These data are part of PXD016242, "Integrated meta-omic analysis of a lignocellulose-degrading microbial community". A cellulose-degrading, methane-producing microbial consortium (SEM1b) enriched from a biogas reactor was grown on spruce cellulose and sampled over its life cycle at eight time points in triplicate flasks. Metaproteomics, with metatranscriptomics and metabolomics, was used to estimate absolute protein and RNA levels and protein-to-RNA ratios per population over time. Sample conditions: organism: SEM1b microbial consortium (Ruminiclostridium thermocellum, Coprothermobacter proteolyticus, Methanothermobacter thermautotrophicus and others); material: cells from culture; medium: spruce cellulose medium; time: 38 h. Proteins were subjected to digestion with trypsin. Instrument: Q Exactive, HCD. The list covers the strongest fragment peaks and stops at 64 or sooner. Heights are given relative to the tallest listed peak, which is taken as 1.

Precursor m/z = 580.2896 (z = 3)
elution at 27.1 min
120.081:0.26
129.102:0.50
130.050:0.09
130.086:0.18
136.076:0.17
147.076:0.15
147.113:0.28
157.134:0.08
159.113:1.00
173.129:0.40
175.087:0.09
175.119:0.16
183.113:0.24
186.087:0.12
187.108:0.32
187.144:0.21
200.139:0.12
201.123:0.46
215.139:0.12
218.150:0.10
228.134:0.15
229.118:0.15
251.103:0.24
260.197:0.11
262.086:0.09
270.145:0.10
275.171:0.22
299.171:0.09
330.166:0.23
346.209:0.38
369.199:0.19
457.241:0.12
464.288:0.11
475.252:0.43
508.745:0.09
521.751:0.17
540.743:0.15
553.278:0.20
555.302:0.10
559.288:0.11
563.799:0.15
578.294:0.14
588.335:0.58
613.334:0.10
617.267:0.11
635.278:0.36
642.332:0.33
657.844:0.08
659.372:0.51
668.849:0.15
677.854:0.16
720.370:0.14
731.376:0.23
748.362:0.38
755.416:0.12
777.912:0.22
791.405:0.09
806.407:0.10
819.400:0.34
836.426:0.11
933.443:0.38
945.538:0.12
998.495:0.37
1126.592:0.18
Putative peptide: DDRFTIANM[Oxidation]AIEAGAK
Estimated probability: 0.99
Modifications: oxidation on M9; Calculated monoisotopic mass: 1737.8356 Da; Error: +6.5 ppm; Share of listed intensity explained: 45%; Cleavages seen: 11 of 15; Source protein: 3-isopropylmalate dehydratase large subunit (leuC, L7VPK0); Location: 209-224; Organism: Thermoclostridium stercorarium; Order not fixed by the main ion series: D1-T5
Ion assignments: 147.113 y1; 218.150 y2; 275.171 y3; 346.209 y4; 475.252 y5; 588.335 y6; 659.372 y7; 806.407 y8; 635.278 b5; 748.362 b6; 819.400 b7; 933.443 b8; 540.743 b9++; 129.102 y1-H2O; 130.086 y1-NH3; 200.139 y2-H2O; 201.123 y2-NH3; 457.241 y5-H2O; 617.267 b5-H2O; 720.370 a6; 791.405 a7; 299.171 internal-IAN; 120.081 imm. F